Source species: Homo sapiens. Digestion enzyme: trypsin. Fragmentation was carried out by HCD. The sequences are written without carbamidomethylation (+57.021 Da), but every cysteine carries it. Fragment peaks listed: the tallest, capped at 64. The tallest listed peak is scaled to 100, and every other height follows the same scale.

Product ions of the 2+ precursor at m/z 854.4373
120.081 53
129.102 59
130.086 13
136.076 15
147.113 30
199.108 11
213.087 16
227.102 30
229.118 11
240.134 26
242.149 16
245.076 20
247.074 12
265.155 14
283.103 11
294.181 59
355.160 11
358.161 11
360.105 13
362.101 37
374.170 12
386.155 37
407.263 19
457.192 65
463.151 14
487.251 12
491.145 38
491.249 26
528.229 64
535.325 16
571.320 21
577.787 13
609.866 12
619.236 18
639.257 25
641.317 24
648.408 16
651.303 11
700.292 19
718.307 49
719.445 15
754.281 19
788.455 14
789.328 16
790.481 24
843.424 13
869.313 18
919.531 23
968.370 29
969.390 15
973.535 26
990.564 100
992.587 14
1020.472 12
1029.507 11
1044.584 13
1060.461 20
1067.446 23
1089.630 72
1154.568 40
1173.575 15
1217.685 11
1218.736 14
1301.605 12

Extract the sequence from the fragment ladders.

The precursor's neutral mass is 1706.860 Da, given m/z 854.4373 and charge 2+.

y-ion series, C-terminus onward, starting at 19.018 (water plus a proton):
y1 147.113: +128.095 = K
y2 294.181: +147.068 = F
y3 407.263: +113.082 = L/I
y4 535.325: +128.062 = Q
y5 648.408: +113.083 = L/I
y6 719.445: +71.037 = A
y7 790.481: +71.036 = A
y8 919.531: +129.050 = E
y9 990.564: +71.033 = A
y10 1089.630: +99.066 = V
Intact peptide (MH+) less the final y ion: 618.24 = a stretch that the mass alone does not identify

In the b series, reading runs from the N-terminus and begins at a proton (1.007):
b2 247.074: +246.067 = tentatively D + M, order unknown
b3 362.101: +115.027 = D
b4 491.145: +129.044 = E
b5 619.236: +128.091 = K
b6 718.307: +99.071 = V
b? 1060.461: +342.154 = a stretch that the mass alone does not identify
b? 1301.605: +241.144 = tentatively L/I + Q, order unknown
From the last b ion up to MH+ less water: 388.25 = a stretch that the mass alone does not identify

Reading, N- to C-terminus: <246.067>DEKVAEAALQLFK (unresolved stretches are given as masses). I and L are not distinguished.

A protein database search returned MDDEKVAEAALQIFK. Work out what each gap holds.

- MD: calculated 246.067, observed 246.067
Total: 1706.855 Da calculated, 1706.860 Da from the precursor.

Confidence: very high
Peak identities: 120.081 = immonium F, 129.102 = y1-H2O, 130.086 = y1-NH3, 147.113 = y1, 242.149 = LQ internal, 245.076 = DE internal, 247.074 = b2, 294.181 = y2, 360.105 = DDE internal, 362.101 = b3, 407.263 = y3, 463.151 = a4, 491.145 = b4, 535.325 = y4, 619.236 = b5, 648.408 = y5, 651.303 = b12^2, 700.292 = b6-H2O, 718.307 = b6, 719.445 = y6, 790.481 = y7, 919.531 = y8, 973.535 = y9-NH3, 990.564 = y9, 1060.461 = b10, 1089.630 = y10, 1301.605 = b12